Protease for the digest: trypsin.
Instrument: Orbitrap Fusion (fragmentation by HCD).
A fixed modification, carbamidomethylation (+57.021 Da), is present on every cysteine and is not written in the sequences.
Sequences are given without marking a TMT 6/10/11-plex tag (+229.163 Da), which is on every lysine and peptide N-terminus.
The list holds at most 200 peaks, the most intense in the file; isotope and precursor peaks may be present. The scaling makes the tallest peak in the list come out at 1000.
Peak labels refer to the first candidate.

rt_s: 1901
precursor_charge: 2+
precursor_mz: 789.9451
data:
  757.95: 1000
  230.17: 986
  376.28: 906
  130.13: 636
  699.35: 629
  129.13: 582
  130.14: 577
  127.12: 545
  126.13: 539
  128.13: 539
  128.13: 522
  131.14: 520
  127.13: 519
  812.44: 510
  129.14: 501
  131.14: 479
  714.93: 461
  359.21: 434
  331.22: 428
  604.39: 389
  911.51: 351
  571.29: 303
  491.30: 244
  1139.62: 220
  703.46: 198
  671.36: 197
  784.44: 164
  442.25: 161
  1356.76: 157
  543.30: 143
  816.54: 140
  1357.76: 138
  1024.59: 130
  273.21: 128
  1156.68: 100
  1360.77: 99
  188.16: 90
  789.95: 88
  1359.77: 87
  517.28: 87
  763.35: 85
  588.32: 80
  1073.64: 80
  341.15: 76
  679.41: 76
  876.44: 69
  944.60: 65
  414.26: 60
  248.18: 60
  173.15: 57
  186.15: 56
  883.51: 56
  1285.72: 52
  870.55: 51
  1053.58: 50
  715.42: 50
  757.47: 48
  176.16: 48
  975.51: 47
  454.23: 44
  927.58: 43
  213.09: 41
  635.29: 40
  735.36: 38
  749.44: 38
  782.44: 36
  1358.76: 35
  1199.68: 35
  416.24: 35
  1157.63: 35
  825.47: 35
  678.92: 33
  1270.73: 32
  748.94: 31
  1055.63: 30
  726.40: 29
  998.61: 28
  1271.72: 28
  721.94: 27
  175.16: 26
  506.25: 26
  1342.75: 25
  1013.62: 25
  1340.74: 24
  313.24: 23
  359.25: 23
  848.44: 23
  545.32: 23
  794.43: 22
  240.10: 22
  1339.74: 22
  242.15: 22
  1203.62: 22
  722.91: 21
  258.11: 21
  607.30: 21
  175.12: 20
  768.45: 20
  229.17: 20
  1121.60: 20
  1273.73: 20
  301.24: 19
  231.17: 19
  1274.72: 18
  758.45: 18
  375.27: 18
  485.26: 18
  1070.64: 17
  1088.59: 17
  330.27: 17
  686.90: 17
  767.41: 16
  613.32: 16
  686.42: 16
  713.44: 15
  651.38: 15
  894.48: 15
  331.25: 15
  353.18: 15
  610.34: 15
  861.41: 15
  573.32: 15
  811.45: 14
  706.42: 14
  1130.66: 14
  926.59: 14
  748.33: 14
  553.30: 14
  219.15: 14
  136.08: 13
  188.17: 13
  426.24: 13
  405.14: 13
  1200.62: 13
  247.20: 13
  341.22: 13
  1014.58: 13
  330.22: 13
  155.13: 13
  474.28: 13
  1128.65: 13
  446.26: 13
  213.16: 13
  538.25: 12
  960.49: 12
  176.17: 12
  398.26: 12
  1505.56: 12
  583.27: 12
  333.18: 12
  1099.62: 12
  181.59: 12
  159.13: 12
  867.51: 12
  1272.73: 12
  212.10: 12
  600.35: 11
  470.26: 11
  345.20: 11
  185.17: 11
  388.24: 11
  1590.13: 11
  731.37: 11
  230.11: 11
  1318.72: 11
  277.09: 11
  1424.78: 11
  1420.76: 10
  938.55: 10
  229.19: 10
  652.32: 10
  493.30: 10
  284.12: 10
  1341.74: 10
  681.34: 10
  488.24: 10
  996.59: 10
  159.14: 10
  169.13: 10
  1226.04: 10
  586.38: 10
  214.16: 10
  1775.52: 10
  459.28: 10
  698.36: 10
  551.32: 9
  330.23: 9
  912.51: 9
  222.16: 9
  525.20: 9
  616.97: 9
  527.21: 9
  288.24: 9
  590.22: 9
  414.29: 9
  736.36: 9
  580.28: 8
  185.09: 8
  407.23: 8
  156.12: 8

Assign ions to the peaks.
376.28 y1 | 491.30 y2 | 604.39 y3 | 703.46 y4 | 816.54 y5 | 944.60 y6 | 1073.64 y7 | 359.21 b1 | 506.25 b2 | 635.29 b3 | 763.35 b4 | 876.44 b5 | 975.51 b6 | 1088.59 b7 | 1203.62 b8 | 359.25 y1-NH3 | 474.28 y2-NH3 | 586.38 y3-H2O | 926.59 y6-H2O | 927.58 y6-NH3 | 1055.63 y7-H2O | 1156.68 y8-CH4SO | 442.25 b2-CH4SO | 488.24 b2-H2O | 571.29 b3-CH4SO | 699.35 b4-CH4SO | 812.44 b5-CH4SO | 911.51 b6-CH4SO | 1024.59 b7-CH4SO | 1139.62 b8-CH4SO | 331.22 a1 | 607.30 a3 | 735.36 a4 | 848.44 a5 | 757.95 precursor-CH4SO++ | 789.95 precursor++ | 341.22 int(QLV) | 405.14 int(M[+15.9949]EQ) | 470.26 int(EQLV) | 230.17 whole tag | 126.13 reporter | 127.12 reporter | 127.13 reporter | 128.13 reporter | 128.13 reporter | 129.13 reporter | 129.14 reporter | 130.13 reporter | 130.14 reporter | 131.14 reporter | 131.14 reporter | 231.17 whole tag 13C | 736.36 a4 13C | 758.45 precursor-CH4SO++ 13C | 912.51 b6-CH4SO 13C

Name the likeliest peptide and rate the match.
EM[+15.9949]EQLVLDK
Posterior probability: 0.99

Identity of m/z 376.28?
For m/z 376.28, the assignment is y1: the last residue (K), charge 1+.

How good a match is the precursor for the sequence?
Error in ppm: +1.0 (calculated m/z 789.9443).

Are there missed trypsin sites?
Zero.

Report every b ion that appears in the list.
b1, b2, b3, b4, b5, b6, b7 and b8.